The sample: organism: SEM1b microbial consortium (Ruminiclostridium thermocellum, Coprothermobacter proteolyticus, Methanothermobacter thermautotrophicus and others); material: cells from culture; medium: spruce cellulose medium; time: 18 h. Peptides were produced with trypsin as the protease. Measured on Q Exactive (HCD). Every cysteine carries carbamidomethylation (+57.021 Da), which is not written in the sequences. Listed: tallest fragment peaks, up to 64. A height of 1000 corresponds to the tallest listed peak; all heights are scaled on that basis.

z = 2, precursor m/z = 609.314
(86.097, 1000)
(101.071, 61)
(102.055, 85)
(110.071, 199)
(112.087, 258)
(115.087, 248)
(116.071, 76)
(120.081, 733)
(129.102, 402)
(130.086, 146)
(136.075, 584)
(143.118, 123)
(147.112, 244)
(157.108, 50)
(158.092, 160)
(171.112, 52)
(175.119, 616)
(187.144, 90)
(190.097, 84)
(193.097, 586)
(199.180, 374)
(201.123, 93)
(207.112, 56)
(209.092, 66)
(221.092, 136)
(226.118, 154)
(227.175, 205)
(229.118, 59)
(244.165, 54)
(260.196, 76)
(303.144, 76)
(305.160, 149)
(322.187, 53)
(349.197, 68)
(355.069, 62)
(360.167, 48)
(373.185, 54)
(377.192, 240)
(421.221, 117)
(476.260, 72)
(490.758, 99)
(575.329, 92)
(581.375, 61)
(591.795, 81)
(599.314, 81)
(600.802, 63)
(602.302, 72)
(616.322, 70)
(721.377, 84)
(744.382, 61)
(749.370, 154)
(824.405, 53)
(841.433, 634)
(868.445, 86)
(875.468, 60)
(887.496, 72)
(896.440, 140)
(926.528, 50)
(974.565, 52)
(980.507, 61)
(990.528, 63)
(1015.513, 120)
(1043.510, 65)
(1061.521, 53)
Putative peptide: GYRPQFFFR [secure]
Mods: none; Chemical formula: C60H80N16O12; Monoisotopic mass: 1216.6142 Da; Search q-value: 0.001; Source protein: Elongation factor Tu (tuf, L7VVM9); Measured neutral mass: 1216.613 Da
Labelled peaks: 175.119 (y1), 322.187 (y2), 616.322 (y4), 744.382 (y5), 841.433 (y6), 421.221 (y6^2), 221.092 (b2), 377.192 (b3), 602.302 (b5), 749.370 (b6), 896.440 (b7), 1043.510 (b8), 157.108 (y1-H2O), 158.092 (y1-NH3), 305.160 (y2-NH3), 824.405 (y6-NH3), 980.507 (y7-NH3), 490.758 (y7-NH3^2), 360.167 (b3-NH3), 193.097 (a2), 349.197 (a3), 721.377 (a6), 868.445 (a7), 1015.513 (a8), 600.802 (precursor-NH3^2), 226.118 (internal PQ), 373.185 (internal PQF), 101.071 (imm(Q)), 112.087 (imm(R-NH3)), 120.081 (imm(F)), 136.075 (imm(Y))